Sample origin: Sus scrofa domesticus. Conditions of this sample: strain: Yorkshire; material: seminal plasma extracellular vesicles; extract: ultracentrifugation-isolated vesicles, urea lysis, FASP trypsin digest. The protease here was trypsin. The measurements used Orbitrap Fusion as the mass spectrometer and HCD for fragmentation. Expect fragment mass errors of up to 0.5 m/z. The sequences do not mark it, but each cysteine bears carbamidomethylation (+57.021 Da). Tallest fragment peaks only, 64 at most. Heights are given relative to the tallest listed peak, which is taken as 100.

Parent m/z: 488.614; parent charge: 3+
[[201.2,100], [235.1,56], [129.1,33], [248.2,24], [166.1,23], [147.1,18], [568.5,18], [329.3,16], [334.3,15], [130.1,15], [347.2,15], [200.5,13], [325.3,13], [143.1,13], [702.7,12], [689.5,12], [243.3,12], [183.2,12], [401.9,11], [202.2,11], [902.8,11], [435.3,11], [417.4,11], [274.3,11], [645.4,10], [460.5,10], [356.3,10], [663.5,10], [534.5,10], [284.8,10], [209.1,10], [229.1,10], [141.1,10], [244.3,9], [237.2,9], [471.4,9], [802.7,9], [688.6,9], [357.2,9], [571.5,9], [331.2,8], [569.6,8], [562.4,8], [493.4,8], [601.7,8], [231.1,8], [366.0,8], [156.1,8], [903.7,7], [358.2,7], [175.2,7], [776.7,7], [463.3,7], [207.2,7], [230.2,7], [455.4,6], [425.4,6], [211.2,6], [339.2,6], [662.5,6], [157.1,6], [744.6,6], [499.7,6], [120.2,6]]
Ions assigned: 147.1 = y1 +K, 248.2 = y2 +T, 347.2 = y3 +V, 460.5 = y4 +L, 902.8 = y8, 229.1 = b2 +DL, 463.3 = b4 +PH, 562.4 = b5 +V, 663.5 = b6 +T, 129.1 = y1-H2O, 329.3 = y3-H2O, 211.2 = b2-H2O, 645.4 = b6-H2O, 201.2 = a2, 903.7 = y8 iso1
Likeliest peptide: DLPHVTVNQLVTK (confidence 99%)
Modified residues: none
Elemental formula: C65H110N18O20
Monoisotopic mass: 1462.8144 Da
Matched intensity: 35%
Bonds covered: 8 of 12
Organism: Sus scrofa